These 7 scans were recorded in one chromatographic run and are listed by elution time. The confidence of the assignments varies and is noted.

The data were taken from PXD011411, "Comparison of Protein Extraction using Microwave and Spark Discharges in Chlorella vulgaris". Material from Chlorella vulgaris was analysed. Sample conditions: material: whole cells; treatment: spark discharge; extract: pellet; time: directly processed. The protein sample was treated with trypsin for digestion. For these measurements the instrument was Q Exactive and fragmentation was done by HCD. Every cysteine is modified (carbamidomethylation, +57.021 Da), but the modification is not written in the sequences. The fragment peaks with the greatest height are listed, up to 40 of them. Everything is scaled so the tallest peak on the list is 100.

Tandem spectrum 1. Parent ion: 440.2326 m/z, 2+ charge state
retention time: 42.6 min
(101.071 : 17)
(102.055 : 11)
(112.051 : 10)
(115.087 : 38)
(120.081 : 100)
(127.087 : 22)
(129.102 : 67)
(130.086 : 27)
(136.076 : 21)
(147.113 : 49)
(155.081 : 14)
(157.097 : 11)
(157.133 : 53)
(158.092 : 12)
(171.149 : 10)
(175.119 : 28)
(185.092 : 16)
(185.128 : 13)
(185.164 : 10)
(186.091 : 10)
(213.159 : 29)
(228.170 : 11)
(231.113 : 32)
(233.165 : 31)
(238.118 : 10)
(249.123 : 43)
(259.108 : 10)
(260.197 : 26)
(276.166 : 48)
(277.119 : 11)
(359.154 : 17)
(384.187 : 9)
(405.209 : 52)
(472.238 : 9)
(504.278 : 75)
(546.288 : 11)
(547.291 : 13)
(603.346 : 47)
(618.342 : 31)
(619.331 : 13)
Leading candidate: EFVVETR
Reliability: highly likely, 90%
Could also be: none close
Formula: C39H62N10O13
Theoretical neutral mass: 878.4498 Da
Cleavages seen: 5 of 6
Peak assignments: 120.081 is immonium F; 504.278 is y4; 405.209 is y3; 276.166 is y2; 603.346 is y5; 249.123 is a2; 175.119 is y1; 158.092 is y1-NH3; 102.055 is a1; 277.119 is b2; 259.108 is b2-H2O

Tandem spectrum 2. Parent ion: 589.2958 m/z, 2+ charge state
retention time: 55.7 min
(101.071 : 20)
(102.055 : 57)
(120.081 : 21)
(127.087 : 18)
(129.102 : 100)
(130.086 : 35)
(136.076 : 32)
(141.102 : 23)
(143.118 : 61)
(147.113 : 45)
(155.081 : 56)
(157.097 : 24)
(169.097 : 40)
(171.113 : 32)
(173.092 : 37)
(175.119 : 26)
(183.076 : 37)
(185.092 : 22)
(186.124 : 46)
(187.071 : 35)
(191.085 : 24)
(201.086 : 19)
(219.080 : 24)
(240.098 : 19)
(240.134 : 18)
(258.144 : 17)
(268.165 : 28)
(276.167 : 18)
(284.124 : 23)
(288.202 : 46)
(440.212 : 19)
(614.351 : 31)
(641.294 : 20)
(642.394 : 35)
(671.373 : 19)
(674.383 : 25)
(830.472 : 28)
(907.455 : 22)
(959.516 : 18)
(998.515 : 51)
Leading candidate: M(+15.99)AEGVTVADLR
Reliability: more likely than not, 75%
Could also be: none close
Peak assignments: 102.055 is immonium E; 155.081 is b2-CH4SO; 288.202 is y2; 830.472 is y8; 175.119 is y1; 674.383 is y6; 191.085 is a2; 219.080 is b2; 284.124 is b3-CH4SO; 440.212 is b5-CH4SO; 959.516 is y9

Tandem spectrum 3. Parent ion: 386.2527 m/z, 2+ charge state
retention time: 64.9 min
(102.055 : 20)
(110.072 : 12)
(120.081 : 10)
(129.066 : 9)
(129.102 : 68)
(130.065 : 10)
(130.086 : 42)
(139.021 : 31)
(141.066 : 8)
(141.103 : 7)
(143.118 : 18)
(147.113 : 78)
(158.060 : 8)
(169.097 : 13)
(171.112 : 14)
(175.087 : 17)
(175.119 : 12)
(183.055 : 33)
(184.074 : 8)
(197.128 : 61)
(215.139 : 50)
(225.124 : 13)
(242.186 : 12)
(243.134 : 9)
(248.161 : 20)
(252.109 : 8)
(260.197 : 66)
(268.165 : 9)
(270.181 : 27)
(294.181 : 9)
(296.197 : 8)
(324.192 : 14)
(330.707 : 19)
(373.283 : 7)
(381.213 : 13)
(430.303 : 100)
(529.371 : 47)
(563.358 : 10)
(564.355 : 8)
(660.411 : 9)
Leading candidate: ELVGIIK
Reliability: highly likely, 95%
Could also be: none close
Formula: C36H66N8O10
Theoretical neutral mass: 770.4902 Da
Cleavages seen: 5 of 6
Source protein: Uncharacterized protein (D9Q98_004811, A0A9D4YWL3)
Peak assignments: 430.303 is y4; 147.113 is y1; 129.102 is y1-H2O; 260.197 is y2; 215.139 is a2; 529.371 is y5; 130.086 is y1-NH3; 270.181 is LVG internal; 102.055 is a1; 143.118 is GI-CO internal; 171.112 is GI internal; 324.192 is b3-H2O; 225.124 is b2-H2O; 381.213 is b4-H2O; 242.186 is y2-H2O; 243.134 is b2; 373.283 is y3

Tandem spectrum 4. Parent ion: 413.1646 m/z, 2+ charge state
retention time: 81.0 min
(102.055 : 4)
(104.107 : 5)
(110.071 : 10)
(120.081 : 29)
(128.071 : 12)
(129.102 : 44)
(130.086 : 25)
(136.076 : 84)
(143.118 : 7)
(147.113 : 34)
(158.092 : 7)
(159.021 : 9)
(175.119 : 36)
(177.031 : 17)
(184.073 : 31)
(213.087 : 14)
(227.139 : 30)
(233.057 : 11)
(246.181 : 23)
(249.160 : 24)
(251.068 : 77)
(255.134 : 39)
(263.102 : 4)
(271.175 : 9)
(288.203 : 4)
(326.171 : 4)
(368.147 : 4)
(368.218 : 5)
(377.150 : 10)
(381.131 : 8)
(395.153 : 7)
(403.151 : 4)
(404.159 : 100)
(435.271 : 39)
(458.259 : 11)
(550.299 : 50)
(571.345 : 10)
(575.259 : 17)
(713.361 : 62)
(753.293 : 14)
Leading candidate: unidentified

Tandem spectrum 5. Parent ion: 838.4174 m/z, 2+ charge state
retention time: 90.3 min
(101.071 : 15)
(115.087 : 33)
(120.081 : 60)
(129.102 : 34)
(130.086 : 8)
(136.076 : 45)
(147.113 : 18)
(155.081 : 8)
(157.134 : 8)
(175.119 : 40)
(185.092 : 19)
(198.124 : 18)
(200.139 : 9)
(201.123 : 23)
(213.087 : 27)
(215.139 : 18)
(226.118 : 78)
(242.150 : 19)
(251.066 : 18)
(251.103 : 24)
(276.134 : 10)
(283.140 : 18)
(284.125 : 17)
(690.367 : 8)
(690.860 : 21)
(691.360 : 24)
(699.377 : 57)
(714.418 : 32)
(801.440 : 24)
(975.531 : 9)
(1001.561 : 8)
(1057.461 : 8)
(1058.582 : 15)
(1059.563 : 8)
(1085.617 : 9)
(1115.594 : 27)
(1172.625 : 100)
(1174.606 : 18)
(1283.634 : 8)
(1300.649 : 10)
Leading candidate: DYPQGGGSLSPITIDR
Reliability: almost certain, 99%
Could also be: none close
Formula: C72H114N20O26
Theoretical neutral mass: 1674.8213 Da
Cleavages seen: 8 of 15
Source protein: VPS10 domain-containing protein (D9Q98_001418, A0A9D4U1U2)
Peak assignments: 1172.625 is y12; 226.118 is PQ internal; 699.377 is y14++; 136.076 is immonium Y; 175.119 is y1; 714.418 is y6; 1115.594 is y11; 691.360 is y14-NH3++ iso1; 801.440 is y7; 251.103 is a2; 201.123 is SL internal; 690.860 is y14-NH3++; 185.092 is SP internal; 283.140 is PQG internal; 198.124 is PQ-CO internal; 215.139 is IT internal; 101.071 is immonium Q; 1058.582 is y10; 1001.561 is y9; 690.367 is y14-H2O++; 1283.634 is y13-NH3

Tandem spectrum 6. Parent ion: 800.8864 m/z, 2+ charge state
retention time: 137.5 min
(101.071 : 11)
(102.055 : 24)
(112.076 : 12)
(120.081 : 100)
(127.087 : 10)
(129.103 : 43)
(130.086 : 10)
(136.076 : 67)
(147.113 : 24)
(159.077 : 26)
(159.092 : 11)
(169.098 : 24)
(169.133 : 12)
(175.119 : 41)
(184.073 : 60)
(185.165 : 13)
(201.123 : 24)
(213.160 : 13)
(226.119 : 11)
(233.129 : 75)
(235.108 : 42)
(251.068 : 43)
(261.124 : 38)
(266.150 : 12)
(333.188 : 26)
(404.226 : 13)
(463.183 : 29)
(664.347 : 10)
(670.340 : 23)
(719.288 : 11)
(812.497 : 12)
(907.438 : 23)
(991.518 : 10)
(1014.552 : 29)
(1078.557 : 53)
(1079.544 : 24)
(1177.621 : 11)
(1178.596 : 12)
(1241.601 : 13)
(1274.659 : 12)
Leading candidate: DFPYSDLVM(+15.99)LASAR
Reliability: highly likely, 90%
Could also be: none close
Formula: C71H109N17O23S
Theoretical neutral mass: 1599.7603 Da
Cleavages seen: 7 of 13
Source protein: aspartate-semialdehyde dehydrogenase (D9Q98_007250, A0A9D4TKY1)
Peak assignments: 120.081 is immonium F; 136.076 is immonium Y; 1078.557 is y10; 235.108 is a2; 175.119 is y1; 463.183 is PYSD internal; 1014.552 is y10-CH4SO; 333.188 is y3; 1241.601 is y11; 404.226 is y4; 812.497 is y8-CH4SO; 1177.621 is y11-CH4SO; 664.347 is y6; 991.518 is y9

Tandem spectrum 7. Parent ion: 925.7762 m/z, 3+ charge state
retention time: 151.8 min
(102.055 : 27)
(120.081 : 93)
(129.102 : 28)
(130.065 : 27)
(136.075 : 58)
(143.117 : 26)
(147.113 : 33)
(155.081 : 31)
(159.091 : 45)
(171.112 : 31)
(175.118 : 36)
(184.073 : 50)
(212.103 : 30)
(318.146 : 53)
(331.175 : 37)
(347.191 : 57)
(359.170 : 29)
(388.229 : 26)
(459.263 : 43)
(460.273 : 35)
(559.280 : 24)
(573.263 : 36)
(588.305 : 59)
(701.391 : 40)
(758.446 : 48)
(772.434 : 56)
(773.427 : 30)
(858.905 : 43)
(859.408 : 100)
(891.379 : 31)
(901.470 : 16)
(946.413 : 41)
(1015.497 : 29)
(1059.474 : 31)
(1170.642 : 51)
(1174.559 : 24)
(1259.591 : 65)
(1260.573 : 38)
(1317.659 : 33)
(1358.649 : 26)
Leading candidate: NDPFAGSWALPGGFVDENEALEAAAAR
Reliability: highly likely, 90%
Could also be: none close
Formula: C123H179N33O41
Theoretical neutral mass: 2774.2936 Da
Cleavages seen: 12 of 26
Peak assignments: 120.081 is immonium F; 1259.591 is y12; 588.305 is y6; 772.434 is y8; 159.091 is immonium W; 858.905 is y17++; 459.263 is y5; 946.413 is b9; 701.391 is y7; 175.118 is y1; 573.263 is PGGFVD internal; 1059.474 is b10; 155.081 is PG internal; 212.103 is PGG internal; 359.170 is PGGF internal; 1015.497 is y10; 102.055 is immonium E; 1358.649 is y13; 388.229 is y4; 901.470 is y9